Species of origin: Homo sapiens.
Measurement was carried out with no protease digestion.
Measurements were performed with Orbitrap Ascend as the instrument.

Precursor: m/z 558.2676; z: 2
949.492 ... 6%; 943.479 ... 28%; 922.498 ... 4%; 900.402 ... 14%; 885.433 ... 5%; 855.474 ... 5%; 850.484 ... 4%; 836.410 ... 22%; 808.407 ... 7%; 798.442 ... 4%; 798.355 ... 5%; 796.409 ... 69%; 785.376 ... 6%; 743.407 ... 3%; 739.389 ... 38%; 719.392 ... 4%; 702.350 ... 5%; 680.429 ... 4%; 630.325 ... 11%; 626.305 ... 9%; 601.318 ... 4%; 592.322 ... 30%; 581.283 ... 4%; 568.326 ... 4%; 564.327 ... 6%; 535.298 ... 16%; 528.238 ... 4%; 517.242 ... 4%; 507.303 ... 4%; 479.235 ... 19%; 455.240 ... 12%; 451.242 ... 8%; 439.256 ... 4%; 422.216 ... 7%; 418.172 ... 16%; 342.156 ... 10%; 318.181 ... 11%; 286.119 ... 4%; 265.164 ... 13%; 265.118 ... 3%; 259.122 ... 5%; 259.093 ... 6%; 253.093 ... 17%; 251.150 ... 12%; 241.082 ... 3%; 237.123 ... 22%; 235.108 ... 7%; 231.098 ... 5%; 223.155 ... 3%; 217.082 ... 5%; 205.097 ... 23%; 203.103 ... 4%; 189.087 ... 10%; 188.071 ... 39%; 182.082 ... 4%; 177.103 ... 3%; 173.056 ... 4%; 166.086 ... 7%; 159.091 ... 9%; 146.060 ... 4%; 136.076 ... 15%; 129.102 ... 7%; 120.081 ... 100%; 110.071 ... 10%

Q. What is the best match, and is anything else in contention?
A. {"GDFGGNLHIW": "secure, 99%"}

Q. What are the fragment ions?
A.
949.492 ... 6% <?>; 943.479 ... 28% <y8+>; 922.498 ... 4% <?>; 900.402 ... 14% <?>; 885.433 ... 5% <?>; 855.474 ... 5% <?>; 850.484 ... 4% <?>; 836.410 ... 22% <?>; 808.407 ... 7% <?>; 798.442 ... 4% <?>; 798.355 ... 5% <b8+>; 796.409 ... 69% <y7+>; 785.376 ... 6% <?>; 743.407 ... 3% <?>; 739.389 ... 38% <y6+>; 719.392 ... 4% <?>; 702.350 ... 5% <?>; 680.429 ... 4% <?>; 630.325 ... 11% <?>; 626.305 ... 9% <?>; 601.318 ... 4% <?>; 592.322 ... 30% <?>; 581.283 ... 4% <?>; 568.326 ... 4% <y4+>; 564.327 ... 6% <?>; 535.298 ... 16% <?>; 528.238 ... 4% <?>; 517.242 ... 4% <?>; 507.303 ... 4% <?>; 479.235 ... 19% <?>; 455.240 ... 12% <y3+>; 451.242 ... 8% <?>; 439.256 ... 4% <?>; 422.216 ... 7% <internal-GNLH>; 418.172 ... 16% <?>; 342.156 ... 10% <?>; 318.181 ... 11% <y2+>; 286.119 ... 4% <?>; 265.164 ... 13% <?>; 265.118 ... 3% <?>; 259.122 ... 5% <?>; 259.093 ... 6% <?>; 253.093 ... 17% <?>; 251.150 ... 12% <internal-LH>; 241.082 ... 3% <?>; 237.123 ... 22% <?>; 235.108 ... 7% <?>; 231.098 ... 5% <?>; 223.155 ... 3% <internal-LH-CO>; 217.082 ... 5% <?>; 205.097 ... 23% <y1+>; 203.103 ... 4% <?>; 189.087 ... 10% <?>; 188.071 ... 39% <?>; 182.082 ... 4% <?>; 177.103 ... 3% <?>; 173.056 ... 4% <b2+>; 166.086 ... 7% <?>; 159.091 ... 9% <immonium W>; 146.060 ... 4% <?>; 136.076 ... 15% <?>; 129.102 ... 7% <?>; 120.081 ... 100% <immonium F>; 110.071 ... 10% <immonium H>
Another precursor seems to contribute: EELILVHDF [z=2] - y1+ 166.086, b2+ 259.093, y3+ 418.172, y4+ 517.242, y5+ 630.325, y6+ 743.407, b8+ 949.492